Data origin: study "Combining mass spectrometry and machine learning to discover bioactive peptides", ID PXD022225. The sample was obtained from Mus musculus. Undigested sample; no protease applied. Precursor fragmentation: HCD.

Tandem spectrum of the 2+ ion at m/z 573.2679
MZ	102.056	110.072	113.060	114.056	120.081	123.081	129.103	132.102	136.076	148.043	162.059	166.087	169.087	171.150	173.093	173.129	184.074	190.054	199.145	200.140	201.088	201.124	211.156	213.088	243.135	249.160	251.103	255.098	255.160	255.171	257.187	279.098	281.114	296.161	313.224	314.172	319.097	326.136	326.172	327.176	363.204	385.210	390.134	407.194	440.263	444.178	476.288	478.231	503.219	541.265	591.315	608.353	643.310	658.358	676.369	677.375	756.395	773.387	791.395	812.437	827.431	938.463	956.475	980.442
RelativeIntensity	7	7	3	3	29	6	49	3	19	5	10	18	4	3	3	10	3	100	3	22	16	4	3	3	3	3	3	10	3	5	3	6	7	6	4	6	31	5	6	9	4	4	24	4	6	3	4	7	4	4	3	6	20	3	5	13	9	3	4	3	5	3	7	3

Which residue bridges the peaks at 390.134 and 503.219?
The gap comes to 113.085. The residue that fits is leucine or isoleucine (L/I), residue mass 113.084.

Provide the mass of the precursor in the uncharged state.
1144.521 Da, i.e. (m/z − 1.00728) × 2.

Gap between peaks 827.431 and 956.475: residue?
The peaks are 129.044 apart, matching glutamate (E) with residue mass 129.043.

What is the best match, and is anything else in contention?
(+42.01)-M(+15.99)EAIAKYDF (very high)

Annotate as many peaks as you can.
imm(E)	102.056
imm(F)	120.081
imm(Y)	136.076
a1	162.059
y1	166.087
EA-CO internal	173.093
b1	190.054
AK internal	200.140
EA internal	201.088
YD-CO internal	251.103
b2-CH4SO	255.098
YD internal	279.098
y2	281.114
EAI-H2O internal	296.161
IAK internal	313.224
EAI internal	314.172
b2	319.097
b3-CH4SO	326.136
AKY internal	363.204
EAIA internal	385.210
b3	390.134
KYD internal	407.194
y3	444.178
IAKY internal	476.288
AKYD internal	478.231
b4	503.219
parent-CH4SO++	541.265
y5	643.310
y6	756.395
y7	827.431
y8-H2O	938.463
y8	956.475
b8	980.442